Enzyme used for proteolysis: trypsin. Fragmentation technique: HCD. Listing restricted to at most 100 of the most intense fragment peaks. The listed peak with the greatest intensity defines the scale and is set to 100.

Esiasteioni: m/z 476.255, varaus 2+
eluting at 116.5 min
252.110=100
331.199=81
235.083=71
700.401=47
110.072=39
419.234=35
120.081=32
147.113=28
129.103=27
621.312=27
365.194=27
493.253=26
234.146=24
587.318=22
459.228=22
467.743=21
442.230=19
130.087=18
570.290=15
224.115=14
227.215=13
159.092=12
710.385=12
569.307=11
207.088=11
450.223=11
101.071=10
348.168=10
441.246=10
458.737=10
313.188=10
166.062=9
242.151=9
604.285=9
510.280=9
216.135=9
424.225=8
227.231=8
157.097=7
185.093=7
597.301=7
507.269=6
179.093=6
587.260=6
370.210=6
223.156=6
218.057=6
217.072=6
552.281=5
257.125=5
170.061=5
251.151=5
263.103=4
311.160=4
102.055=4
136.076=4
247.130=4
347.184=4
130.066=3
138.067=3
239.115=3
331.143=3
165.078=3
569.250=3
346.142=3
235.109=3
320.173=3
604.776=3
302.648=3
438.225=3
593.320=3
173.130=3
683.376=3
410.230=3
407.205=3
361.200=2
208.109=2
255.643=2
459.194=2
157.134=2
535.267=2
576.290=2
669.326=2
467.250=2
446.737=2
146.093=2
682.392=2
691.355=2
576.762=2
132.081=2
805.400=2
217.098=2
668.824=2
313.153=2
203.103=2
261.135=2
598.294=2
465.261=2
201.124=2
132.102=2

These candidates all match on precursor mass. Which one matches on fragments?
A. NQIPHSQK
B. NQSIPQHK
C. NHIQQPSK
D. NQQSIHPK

Choose C, NHIQQPSK.

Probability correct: 0.99
Peak annotations: {"252.110": "b2", "331.199": "y3", "235.083": "b2-NH3", "700.401": "y6", "110.072": "H immonium", "419.234": "y7^2", "147.113": "y1", "129.103": "y1-H2O", "621.312": "b5", "365.194": "b3", "493.253": "b4", "234.146": "y2", "587.318": "y5", "467.743": "p-NH3^2", "442.230": "y4-NH3", "130.087": "y1-NH3", "570.290": "y5-NH3", "224.115": "a2", "569.307": "y5-H2O", "101.071": "Q immonium", "348.168": "b3-NH3", "441.246": "y4-H2O", "313.188": "y3-H2O", "242.151": "internal IQ", "604.285": "b5-NH3", "216.135": "y2-H2O", "157.097": "internal PS-CO", "185.093": "internal PS", "507.269": "internal HIQQ", "370.210": "internal IQQ", "223.156": "internal HI-CO", "257.125": "internal QQ", "251.151": "internal HI", "311.160": "b5^2", "247.130": "b4^2", "347.184": "b3-H2O", "302.648": "b5-NH3^2", "593.320": "a5", "683.376": "y6-NH3", "410.230": "y7-H2O^2", "467.250": "p-H2O^2", "682.392": "y6-H2O", "805.400": "b7", "313.153": "internal QPS", "465.261": "a4"}